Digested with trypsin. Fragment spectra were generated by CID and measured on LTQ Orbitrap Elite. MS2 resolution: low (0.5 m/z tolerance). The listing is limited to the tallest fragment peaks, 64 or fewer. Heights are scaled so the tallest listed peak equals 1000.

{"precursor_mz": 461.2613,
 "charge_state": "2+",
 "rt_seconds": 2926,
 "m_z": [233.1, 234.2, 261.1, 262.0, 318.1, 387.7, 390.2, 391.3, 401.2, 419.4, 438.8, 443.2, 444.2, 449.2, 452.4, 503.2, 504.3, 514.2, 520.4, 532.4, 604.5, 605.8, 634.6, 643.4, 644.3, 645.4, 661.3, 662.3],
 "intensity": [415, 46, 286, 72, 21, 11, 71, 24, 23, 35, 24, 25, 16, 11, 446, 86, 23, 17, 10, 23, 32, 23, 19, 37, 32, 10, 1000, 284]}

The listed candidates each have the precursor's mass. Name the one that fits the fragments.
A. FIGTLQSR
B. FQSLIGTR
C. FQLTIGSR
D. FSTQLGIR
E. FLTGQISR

FIGTLQSR, listed as A. Matched ions (b and y): 10 for A, 1 for B, 2 for C, 2 for D and 6 for E.

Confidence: 0.99
Matched peaks:
ion	m/z
y3	390.2
y4	503.2
y5	604.5
y6	661.3
b2	261.1
b3	318.1
b4-18	401.2
b5-18	514.2
a2	233.1
precursor-18^2	452.4
y3 iso1	391.3
y6 iso1	662.3